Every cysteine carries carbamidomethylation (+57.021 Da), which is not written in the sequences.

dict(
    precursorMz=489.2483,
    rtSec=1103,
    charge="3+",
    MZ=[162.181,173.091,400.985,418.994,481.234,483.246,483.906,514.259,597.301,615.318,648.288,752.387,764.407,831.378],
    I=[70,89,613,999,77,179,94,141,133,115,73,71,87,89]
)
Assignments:
m/z 764.407: y(6)
m/z 514.259: b(4)
m/z 615.318: b(5) +T
m/z 831.378: b(7) +SE
m/z 597.301: b(5)-H2O
m/z 483.246: precursor-H2O 3+
Candidate peptides:
1. RLEDTSETHLHK | good
Modified residues: none
Formula: C61H100N20O22
Theoretical neutral mass: 1464.7321 Da
Mass error: -6.2 ppm
Share of listed intensity explained: 26%
Cleavages seen: 4 of 11
Protein's organism: Cricetulus griseus
Precursor neutral mass: 1464.723 Da

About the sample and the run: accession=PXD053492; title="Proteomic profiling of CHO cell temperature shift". The sample analysed here came from Cricetulus griseus. The digest was prepared with trypsin. Fragmentation was carried out by HCD, with Orbitrap Eclipse as the instrument.